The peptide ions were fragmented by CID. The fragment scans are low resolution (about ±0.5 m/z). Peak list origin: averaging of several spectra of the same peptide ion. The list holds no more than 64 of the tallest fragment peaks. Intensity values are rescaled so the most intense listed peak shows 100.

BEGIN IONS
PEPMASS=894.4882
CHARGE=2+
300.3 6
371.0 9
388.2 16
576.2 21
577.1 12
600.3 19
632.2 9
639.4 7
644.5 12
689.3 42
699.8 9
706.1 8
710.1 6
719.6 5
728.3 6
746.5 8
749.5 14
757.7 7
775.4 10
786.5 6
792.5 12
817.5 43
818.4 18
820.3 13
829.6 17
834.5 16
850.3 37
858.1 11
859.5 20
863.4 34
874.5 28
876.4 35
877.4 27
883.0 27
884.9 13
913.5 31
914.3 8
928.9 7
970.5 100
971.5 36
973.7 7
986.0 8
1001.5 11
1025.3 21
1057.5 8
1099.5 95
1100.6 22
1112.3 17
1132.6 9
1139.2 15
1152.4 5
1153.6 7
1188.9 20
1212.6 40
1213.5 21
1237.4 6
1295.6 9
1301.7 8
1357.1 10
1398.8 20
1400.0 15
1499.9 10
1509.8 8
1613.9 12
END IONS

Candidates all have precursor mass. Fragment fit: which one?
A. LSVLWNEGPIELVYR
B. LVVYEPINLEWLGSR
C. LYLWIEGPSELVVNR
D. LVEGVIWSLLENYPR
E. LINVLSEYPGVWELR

LYLWIEGPSELVVNR (C).

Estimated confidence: 0.99
Peak labels: 388.2 is y3+ | 576.2 is b4+ | 600.3 is y5+ | 689.3 is b5+ | 699.8 is y12++ | 818.4 is b6+ | 913.5 is y8+ | 970.5 is y9+ | 971.5 is y9+ 13C | 1099.5 is y10+ | 1100.6 is y10+ 13C | 1212.6 is y11+ | 1213.5 is y11+ 13C | 1301.7 is b11+ | 1398.8 is y12+ | 1400.0 is y12+ 13C | 1499.9 is b13+ | 1613.9 is b14+